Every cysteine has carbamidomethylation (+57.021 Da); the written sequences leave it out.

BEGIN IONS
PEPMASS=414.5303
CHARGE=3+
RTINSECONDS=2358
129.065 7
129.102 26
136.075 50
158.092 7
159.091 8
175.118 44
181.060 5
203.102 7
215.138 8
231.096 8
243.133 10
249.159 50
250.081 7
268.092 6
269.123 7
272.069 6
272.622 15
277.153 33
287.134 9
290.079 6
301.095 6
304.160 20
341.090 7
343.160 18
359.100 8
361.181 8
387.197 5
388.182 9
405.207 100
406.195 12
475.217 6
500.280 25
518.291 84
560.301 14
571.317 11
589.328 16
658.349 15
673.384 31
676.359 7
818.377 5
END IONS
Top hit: YLECSALTQ[Deamidated]R
Estimated confidence: 99%
Monoisotopic mass: 1240.5758 Da
Mass error: -5.4 ppm
Share of listed intensity explained: 75%
Bond coverage: 8 of 9
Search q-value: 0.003
Neutral mass: 1240.569 Da
What each peak is: 136.075 [Y immonium]; 158.092 [y1-NH3]; 175.118 [y1]; 203.102 [int(TQ[Deamidated]-CO)]; 215.138 [int(LT)]; 231.096 [int(TQ[Deamidated])]; 243.133 [int(LE)]; 249.159 [a2]; 272.069 [int(EC-H2O)]; 277.153 [b2]; 287.134 [y2-NH3]; 290.079 [int(EC)]; 304.160 [y2]; 387.197 [y3-H2O]; 388.182 [b3-H2O]; 405.207 [y3]; 406.195 [b3]; 500.280 [y4-H2O]; 518.291 [y4]; 571.317 [y5-H2O]; 589.328 [y5]; 658.349 [y6-H2O]; 676.359 [y6]; 818.377 [y7-H2O]

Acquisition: Derived from Mus musculus. Experimental condition: material: neutrophils; treatment: fMLP; bait GST-Rac1-G15A; extract: GST-Rac1-G15A pull-down, high-pH reversed-phase fractions. Peptides were generated by digestion with trypsin. MS2 spectra: HCD, acquired on Orbitrap Fusion Lumos.